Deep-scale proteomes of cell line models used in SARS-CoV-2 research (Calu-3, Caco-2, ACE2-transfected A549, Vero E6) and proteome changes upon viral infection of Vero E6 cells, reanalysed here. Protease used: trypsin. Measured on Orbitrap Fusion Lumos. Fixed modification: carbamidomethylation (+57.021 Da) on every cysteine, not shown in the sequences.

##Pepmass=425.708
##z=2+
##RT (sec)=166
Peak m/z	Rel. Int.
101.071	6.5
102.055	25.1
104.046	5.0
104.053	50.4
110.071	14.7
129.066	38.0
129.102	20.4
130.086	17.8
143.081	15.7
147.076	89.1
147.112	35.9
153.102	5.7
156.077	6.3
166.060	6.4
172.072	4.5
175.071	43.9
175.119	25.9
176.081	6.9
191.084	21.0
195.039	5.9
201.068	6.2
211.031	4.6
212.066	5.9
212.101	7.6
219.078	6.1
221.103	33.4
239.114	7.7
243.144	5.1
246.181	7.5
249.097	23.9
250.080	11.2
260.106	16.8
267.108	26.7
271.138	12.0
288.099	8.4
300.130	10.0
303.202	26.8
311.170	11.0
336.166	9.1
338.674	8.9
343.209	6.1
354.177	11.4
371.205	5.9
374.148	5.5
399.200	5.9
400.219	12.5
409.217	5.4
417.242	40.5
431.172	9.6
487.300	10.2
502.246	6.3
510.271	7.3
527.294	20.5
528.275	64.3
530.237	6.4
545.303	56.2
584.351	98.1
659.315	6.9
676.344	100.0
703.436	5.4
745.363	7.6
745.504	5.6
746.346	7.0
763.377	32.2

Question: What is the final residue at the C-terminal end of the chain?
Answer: Lysine (K)

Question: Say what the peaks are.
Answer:
101.071 imm Q
104.053 imm M
129.102 y1-H2O
130.086 y1-NH3
147.076 a2
147.112 y1
172.072 internal NG
175.071 b2
191.084 internal SM-CO
201.068 internal SM-H2O
219.078 internal SM
246.181 y2
260.106 internal MQ
271.138 internal NGV
288.099 b3-H2O
300.130 internal QNG
303.202 y3
338.674 y6(2+)
374.148 internal MQN
399.200 internal QNGV
400.219 y4-NH3
417.242 y4
431.172 internal MQNG
528.275 y5-NH3
545.303 y5
659.315 y6-NH3
676.344 y6
745.363 y7-H2O
746.346 y7-NH3
763.377 y7

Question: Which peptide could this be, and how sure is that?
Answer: {"SSMQNGVK": "99%"}

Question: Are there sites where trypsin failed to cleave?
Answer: None present.

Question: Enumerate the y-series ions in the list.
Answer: y1, y2, y3, y4, y5, y6 and y7.

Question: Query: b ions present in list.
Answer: b2.